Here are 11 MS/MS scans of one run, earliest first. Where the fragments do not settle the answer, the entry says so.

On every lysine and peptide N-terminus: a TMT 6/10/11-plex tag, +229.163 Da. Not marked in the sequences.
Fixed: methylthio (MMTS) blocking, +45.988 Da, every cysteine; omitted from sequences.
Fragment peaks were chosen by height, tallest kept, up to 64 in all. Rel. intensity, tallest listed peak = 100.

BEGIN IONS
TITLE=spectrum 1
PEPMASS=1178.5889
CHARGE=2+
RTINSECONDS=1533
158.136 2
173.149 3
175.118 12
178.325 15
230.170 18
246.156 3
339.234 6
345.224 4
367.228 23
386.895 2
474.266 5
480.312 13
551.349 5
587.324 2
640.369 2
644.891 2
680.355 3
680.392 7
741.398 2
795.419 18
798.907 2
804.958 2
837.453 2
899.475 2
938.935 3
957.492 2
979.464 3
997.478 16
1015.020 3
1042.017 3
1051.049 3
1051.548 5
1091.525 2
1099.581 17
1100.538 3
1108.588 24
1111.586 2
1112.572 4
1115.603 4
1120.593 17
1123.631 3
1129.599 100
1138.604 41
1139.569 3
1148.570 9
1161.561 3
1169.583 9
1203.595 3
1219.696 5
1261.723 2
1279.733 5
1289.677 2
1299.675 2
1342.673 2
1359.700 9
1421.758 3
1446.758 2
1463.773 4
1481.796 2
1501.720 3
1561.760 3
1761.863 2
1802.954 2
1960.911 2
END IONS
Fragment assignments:
- y1, 175.118
- whole tag, 230.170
- y2, 246.156
- a1, 339.234
- y3, 345.224
- b1, 367.228
- y4, 474.266
- b2, 480.312
- b3, 551.349
- y8²⁺, 640.369
- b4, 680.392
- b5, 795.419
- y13²⁺, 938.935
- b12-H3PO4²⁺, 957.492
- b7-H3PO4, 979.464
- b12-H2O²⁺, 997.478
- b14²⁺, 1091.525
- y7, 1123.631
- parent-H3PO4²⁺, 1129.599
- parent-H2O²⁺, 1169.583
- y8-H2O, 1261.723
- y8, 1279.733
- y10-H3PO4, 1463.773
- y10, 1561.760
Peptide call: HIAEDS[Phospho]DRKYEEVAR 0.80; HIAEDSDRKY[Phospho]EEVAR 0.20

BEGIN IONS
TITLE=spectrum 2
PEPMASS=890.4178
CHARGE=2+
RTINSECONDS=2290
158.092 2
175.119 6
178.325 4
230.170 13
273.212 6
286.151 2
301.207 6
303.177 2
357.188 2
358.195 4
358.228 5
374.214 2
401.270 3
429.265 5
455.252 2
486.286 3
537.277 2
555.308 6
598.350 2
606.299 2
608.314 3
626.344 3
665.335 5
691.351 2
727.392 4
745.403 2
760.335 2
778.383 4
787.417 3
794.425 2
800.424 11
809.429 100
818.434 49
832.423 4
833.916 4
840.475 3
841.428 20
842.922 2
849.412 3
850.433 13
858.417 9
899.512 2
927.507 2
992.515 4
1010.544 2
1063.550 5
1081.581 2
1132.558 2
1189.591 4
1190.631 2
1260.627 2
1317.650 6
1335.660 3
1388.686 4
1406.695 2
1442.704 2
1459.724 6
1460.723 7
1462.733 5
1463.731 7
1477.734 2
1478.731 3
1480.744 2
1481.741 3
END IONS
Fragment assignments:
- y1-NH3, 158.092
- y1, 175.119
- whole tag, 230.170
- a1, 273.212
- y3-NH3, 286.151
- b1, 301.207
- y3, 303.177
- y4-NH3, 357.188
- b2, 358.228
- y4, 374.214
- a3, 401.270
- b3, 429.265
- b4, 486.286
- y5, 537.277
- b5-H2O, 555.308
- y6, 608.314
- b6-H2O, 626.344
- y7-CH4SO, 691.351
- b7-H2O, 727.392
- b7, 745.403
- b8-H2O, 840.475
- parent-H3PO4²⁺, 841.428
- parent-CH4SO²⁺, 858.417
- b9-H3PO4, 927.507
Peptide call: AGAGSATLS[Phospho]M[Oxidation]AYAGAR 0.50; AGAGS[Phospho]ATLSM[Oxidation]AYAGAR 0.40; AGAGSAT[Phospho]LSM[Oxidation]AYAGAR 0.05

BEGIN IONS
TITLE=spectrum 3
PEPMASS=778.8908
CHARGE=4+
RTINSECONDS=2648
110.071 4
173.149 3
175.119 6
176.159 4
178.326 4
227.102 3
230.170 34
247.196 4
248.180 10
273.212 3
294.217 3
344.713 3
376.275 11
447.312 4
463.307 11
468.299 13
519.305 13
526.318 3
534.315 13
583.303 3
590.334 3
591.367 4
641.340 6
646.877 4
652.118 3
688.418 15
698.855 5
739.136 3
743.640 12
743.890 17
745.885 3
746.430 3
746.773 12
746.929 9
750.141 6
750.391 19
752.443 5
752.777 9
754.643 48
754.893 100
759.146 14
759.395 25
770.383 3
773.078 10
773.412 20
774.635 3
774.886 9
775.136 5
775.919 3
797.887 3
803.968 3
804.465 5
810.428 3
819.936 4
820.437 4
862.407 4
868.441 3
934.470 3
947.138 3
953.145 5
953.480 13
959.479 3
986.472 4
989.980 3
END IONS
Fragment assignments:
- whole tag, 230.170
- b1²⁺, 294.217
- y1, 376.275
- y2, 463.307
- y4²⁺, 468.299
- b5²⁺, 519.305
- y6²⁺, 590.334
- y7²⁺, 646.877
- parent-NH3⁴⁺, 774.635
- parent-NH3⁴⁺ M+1, 774.886
- parent-NH3⁴⁺ M+2, 775.136
- y9²⁺, 775.919
- y10-H3PO4²⁺, 810.428
Peptide call: KTSFDENDS[Phospho]EELEDKDSK 0.90
Calculated monoisotopic mass: 3111.5308 Da
Precursor error: +1.0 ppm
Explained intensity: 20%
Backbone bonds with an ion: 8 of 17
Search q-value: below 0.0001

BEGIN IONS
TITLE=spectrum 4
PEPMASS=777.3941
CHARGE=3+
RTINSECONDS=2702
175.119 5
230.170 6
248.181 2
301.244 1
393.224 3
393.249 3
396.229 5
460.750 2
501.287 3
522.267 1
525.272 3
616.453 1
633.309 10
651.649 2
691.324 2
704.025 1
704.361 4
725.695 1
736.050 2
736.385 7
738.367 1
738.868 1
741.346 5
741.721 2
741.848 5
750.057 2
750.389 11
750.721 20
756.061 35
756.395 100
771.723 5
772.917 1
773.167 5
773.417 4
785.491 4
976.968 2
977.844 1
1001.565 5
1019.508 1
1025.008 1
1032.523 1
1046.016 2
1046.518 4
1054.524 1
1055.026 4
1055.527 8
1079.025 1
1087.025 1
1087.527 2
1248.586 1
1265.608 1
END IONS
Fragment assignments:
- y1, 175.119
- whole tag, 230.170
- y3, 393.224
- y6²⁺, 396.229
- y7²⁺, 460.750
- y4, 522.267
- y8²⁺, 525.272
- y10²⁺, 633.309
- y12²⁺, 741.346
- y12²⁺ M+1, 741.848
- parent-CH4SO³⁺, 756.061
- parent-NH3³⁺, 771.723
- b3-CH4SO, 785.491
- b5-CH4SO, 1001.565
- y10-NH3, 1248.586
- y10, 1265.608
Peptide call: M[Oxidation]KDTDSEEEIREAFR 0.90
Calculated monoisotopic mass: 2329.1626 Da
Precursor error: -0.9 ppm
Explained intensity: 32%
Backbone bonds with an ion: 8 of 14
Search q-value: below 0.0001

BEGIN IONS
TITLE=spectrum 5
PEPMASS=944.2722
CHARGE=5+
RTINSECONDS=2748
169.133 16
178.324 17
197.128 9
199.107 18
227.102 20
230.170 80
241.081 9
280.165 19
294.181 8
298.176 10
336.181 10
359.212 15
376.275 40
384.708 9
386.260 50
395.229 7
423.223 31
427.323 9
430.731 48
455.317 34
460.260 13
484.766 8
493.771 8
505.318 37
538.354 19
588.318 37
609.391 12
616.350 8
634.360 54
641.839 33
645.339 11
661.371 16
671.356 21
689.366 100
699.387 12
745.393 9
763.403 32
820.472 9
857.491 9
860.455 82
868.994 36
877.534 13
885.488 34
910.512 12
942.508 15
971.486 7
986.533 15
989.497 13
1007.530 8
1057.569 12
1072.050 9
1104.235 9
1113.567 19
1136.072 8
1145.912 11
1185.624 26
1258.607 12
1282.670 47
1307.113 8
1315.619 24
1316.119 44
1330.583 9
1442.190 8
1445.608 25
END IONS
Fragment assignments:
- internal-PV-CO, 169.133
- internal-PV, 197.128
- internal-TP, 199.107
- internal-EP, 227.102
- whole tag, 230.170
- internal-TPV-H2O, 280.165
- internal-PPV, 294.181
- internal-TPV, 298.176
- b1, 359.212
- y1, 376.275
- internal-PPVE, 423.223
- internal-PK-CO, 427.323
- y5²⁺, 430.731
- internal-PK, 455.317
- b2, 460.260
- y2, 505.318
- b3, 588.318
- y3-H2O, 616.350
- y3, 634.360
- y9²⁺, 641.839
- a4, 661.371
- b4-H2O, 671.356
- b4, 689.366
- internal-PKED, 699.387
- y4-H2O, 745.393
- y4, 763.403
- b11²⁺, 820.472
- a6, 857.491
- y5, 860.455
- y11²⁺, 868.994
- internal-PKPPVE, 877.534
- b6, 885.488
- y12-H3PO4²⁺, 910.512
- b13²⁺, 942.508
- y6-H2O, 971.486
- b7, 986.533
- y6, 989.497
- b8, 1057.569
- b16²⁺, 1136.072
- b9, 1185.624
- b19-NH3²⁺, 1307.113
- b19²⁺, 1315.619
- b19²⁺ M+1, 1316.119
- b22-H3PO4²⁺, 1442.190
Peptide call: ETQTPVTAQPKEDEEEEDDVAT[Phospho]PKPPVEPEEEK 0.99
Calculated monoisotopic mass: 4716.3242 Da
Precursor error: +0.1 ppm
Explained intensity: 78%
Backbone bonds with an ion: 20 of 32
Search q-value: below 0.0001

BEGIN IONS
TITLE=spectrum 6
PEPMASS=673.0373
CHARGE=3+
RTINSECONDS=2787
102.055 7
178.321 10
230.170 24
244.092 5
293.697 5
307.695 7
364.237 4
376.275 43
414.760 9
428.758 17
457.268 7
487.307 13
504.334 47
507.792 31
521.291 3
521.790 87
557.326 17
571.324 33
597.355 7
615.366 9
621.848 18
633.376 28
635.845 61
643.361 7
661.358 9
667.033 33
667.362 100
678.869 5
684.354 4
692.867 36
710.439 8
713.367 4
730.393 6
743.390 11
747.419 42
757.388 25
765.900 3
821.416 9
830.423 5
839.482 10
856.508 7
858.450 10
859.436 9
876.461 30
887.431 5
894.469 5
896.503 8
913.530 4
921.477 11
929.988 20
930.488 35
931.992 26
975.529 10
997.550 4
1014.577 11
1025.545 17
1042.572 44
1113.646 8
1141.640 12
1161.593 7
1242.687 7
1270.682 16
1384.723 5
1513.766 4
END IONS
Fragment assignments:
- E immonium, 102.055
- whole tag, 230.170
- internal-EN, 244.092
- b3²⁺, 307.695
- b4²⁺, 364.237
- y1, 376.275
- b5²⁺, 428.758
- b6²⁺, 457.268
- y2-NH3, 487.307
- y2, 504.334
- b7²⁺, 521.790
- b8²⁺, 571.324
- b3-NH3, 597.355
- y3-H2O, 615.366
- y3, 633.376
- b9²⁺, 635.845
- parent-H2O³⁺, 667.033
- parent-NH3³⁺, 667.362
- b10-NH3²⁺, 684.354
- b10²⁺, 692.867
- b4-NH3, 710.439
- y4-NH3, 730.393
- y4, 747.419
- b11²⁺, 757.388
- b12²⁺, 821.416
- b5-NH3, 839.482
- b5, 856.508
- y5-H2O, 858.450
- y5-NH3, 859.436
- y5, 876.461
- b6-NH3, 896.503
- b6, 913.530
- y6, 975.529
- a7, 1014.577
- b7-NH3, 1025.545
- b7, 1042.572
- a8, 1113.646
- b8, 1141.640
- y8, 1161.593
- a9, 1242.687
- b9, 1270.682
- b10, 1384.723
- b11, 1513.766
Peptide call: VRELEGEVENEQK 0.99
Calculated monoisotopic mass: 2016.0893 Da
Precursor error: +0.4 ppm
Explained intensity: 78%
Backbone bonds with an ion: 10 of 12
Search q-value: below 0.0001

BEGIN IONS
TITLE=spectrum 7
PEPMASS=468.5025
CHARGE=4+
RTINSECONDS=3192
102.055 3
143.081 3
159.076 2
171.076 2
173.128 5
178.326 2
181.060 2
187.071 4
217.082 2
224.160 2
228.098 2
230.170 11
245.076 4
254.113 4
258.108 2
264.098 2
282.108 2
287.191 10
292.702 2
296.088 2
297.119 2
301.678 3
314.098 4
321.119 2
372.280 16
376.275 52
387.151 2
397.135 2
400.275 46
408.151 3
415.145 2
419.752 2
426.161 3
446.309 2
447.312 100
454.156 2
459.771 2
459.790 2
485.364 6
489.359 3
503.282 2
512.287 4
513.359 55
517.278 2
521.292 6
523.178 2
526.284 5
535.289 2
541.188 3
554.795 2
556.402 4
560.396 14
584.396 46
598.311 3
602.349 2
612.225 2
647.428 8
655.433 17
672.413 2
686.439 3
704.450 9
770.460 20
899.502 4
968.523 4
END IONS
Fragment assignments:
- E immonium, 102.055
- internal-AA, 143.081
- internal-TG, 159.076
- internal-AD, 187.071
- internal-DE-CO, 217.082
- y2²⁺, 224.160
- whole tag, 230.170
- internal-DE, 245.076
- internal-AAD, 258.108
- b1, 287.191
- a2, 372.280
- y1, 376.275
- internal-AADE, 387.151
- b2, 400.275
- y2, 447.312
- a3, 485.364
- b3, 513.359
- a4, 556.402
- y3, 560.396
- b4, 584.396
- y4, 647.428
- b5, 655.433
- y5-H2O, 686.439
- y5, 704.450
- b6, 770.460
- b7, 899.502
- b8-H3PO4, 968.523
Peptide call: GILAADES[Phospho]TGSIAK 0.85; GILAADEST[Phospho]GSIAK 0.10
Calculated monoisotopic mass: 1869.9855 Da
Precursor error: -2.4 ppm
Explained intensity: 83%
Backbone bonds with an ion: 12 of 13
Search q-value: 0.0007

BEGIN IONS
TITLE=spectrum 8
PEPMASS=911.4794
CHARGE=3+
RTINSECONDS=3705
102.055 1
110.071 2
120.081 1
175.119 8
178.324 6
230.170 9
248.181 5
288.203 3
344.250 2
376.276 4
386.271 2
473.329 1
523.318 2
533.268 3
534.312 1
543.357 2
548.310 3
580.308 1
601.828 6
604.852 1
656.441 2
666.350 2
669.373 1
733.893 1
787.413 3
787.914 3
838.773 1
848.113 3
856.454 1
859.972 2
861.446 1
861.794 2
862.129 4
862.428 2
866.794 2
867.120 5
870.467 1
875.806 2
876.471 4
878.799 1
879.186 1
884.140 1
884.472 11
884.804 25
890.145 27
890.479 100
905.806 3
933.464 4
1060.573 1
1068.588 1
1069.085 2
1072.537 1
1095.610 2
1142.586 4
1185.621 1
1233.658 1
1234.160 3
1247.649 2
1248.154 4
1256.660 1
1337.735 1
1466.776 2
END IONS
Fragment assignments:
- E immonium, 102.055
- y1, 175.119
- whole tag, 230.170
- b1, 386.271
- y4, 533.268
- a3, 543.357
- b8²⁺, 580.308
- y10²⁺, 601.828
- y11²⁺, 666.350
- y13²⁺, 787.413
- y13²⁺ M+1, 787.914
- y7, 862.428
- parent-CH4SO³⁺, 890.145
- parent-NH3³⁺, 905.806
- y8, 933.464
- y9-NH3, 1072.537
- b8-CH4SO, 1095.610
- b8-NH3, 1142.586
- y10-NH3, 1185.621
- b10-CH4SO, 1337.735
- b11-CH4SO, 1466.776
Peptide call: RANLM[Oxidation]QAEIEELRASLEQTER 0.90
Calculated monoisotopic mass: 2731.4126 Da
Precursor error: +1.4 ppm
Explained intensity: 28%
Backbone bonds with an ion: 8 of 20
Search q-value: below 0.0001

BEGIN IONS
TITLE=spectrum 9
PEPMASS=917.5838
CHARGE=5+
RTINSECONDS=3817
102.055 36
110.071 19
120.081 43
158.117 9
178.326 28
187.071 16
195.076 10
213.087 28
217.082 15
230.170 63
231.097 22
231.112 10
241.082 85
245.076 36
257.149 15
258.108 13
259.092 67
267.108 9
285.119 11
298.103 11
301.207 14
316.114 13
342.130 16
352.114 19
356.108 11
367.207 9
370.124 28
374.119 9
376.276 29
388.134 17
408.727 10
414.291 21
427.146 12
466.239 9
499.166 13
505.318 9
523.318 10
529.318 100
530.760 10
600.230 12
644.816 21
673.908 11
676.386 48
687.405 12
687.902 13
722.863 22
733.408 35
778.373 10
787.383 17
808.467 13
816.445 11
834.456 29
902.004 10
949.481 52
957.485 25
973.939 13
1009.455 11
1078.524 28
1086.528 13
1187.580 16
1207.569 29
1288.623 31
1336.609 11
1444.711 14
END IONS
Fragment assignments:
- E immonium, 102.055
- H immonium, 110.071
- F immonium, 120.081
- whole tag, 230.170
- y2-NH3, 267.108
- internal-EAD-H2O, 298.103
- b1, 301.207
- internal-EAD, 316.114
- internal-DEE-H2O, 356.108
- internal-EEE-H2O, 370.124
- internal-DEE, 374.119
- internal-EEE, 388.134
- b2, 414.291
- b3, 529.318
- b4, 676.386
- b5, 733.408
- b6-H2O, 816.445
- b6, 834.456
- b7, 949.481
- b8, 1078.524
- b9, 1207.569
- b10, 1336.609
Peptide call: AIDFGTDEEEEEEEFTEEEADEEEGVTT[Phospho]EGKEEHQ 0.40; AIDFGTDEEEEEEEFTEEEADEEEGVT[Phospho]TEGKEEHQ 0.30; AIDFGTDEEEEEEEFT[Phospho]EEEADEEEGVTTEGKEEHQ 0.15

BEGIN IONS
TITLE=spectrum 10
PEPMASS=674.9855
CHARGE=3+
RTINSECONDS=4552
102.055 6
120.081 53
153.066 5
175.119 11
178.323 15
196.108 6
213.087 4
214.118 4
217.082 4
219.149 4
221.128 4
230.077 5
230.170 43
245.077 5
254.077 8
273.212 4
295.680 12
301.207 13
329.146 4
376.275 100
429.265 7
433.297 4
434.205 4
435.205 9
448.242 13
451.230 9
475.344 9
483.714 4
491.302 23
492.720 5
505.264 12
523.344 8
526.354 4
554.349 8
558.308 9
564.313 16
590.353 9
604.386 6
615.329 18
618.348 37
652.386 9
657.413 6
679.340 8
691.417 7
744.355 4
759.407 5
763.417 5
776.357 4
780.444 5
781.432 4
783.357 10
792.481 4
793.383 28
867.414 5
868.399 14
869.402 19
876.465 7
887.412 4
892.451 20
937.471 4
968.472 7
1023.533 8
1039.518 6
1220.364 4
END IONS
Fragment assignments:
- E immonium, 102.055
- F immonium, 120.081
- y1, 175.119
- whole tag, 230.170
- a1, 273.212
- b1, 301.207
- internal-VND, 329.146
- y3-NH3, 434.205
- y3, 451.230
- b4-H3PO4, 554.349
- y4, 564.313
- y5, 679.340
- y6-NH3, 776.357
- y6, 793.383
- y7, 892.451
- y8, 1039.518
Peptide call: AT[Phospho]GIMNSFVNDIFER 0.75; ATGIMNS[Phospho]FVNDIFER 0.10

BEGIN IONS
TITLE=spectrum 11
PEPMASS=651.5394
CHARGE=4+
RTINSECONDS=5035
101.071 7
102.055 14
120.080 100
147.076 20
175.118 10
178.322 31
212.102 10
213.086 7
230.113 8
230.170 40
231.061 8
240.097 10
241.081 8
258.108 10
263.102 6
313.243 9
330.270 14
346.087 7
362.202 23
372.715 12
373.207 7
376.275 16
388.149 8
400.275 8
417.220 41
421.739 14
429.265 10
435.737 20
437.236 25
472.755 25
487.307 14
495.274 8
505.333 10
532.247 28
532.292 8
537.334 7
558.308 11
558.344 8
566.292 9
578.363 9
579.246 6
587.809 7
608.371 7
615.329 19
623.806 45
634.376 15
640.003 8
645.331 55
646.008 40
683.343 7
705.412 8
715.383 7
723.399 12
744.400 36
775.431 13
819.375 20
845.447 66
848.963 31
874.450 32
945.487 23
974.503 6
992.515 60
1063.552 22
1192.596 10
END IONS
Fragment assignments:
- Q immonium, 101.071
- E immonium, 102.055
- F immonium, 120.080
- y1, 147.076
- whole tag, 230.170
- internal-DDD, 346.087
- b5²⁺, 362.202
- b2, 400.275
- b6²⁺, 435.737
- b3, 537.334
- b8²⁺, 566.292
- b4, 608.371
- b9²⁺, 623.806
- b5, 723.399
- b12²⁺, 819.375
Peptide call: AVHADFFNDFEDLFDDDDVQ 0.90
Calculated monoisotopic mass: 2602.1339 Da
Precursor error: -2.1 ppm
Explained intensity: 28%
Backbone bonds with an ion: 9 of 19
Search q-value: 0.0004

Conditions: The biological source of the sample is Mus musculus. Conditions of this sample: strain: C57BL/6J; material: quadriceps muscle; extract: TiO2 phosphopeptide enrichment (acetyl-lysine flow-through); sex: female; mixed groups: young, aged, aged + Corylin, pooled reference. The proteins had been digested by trypsin. The spectra were recorded on Orbitrap Fusion Lumos.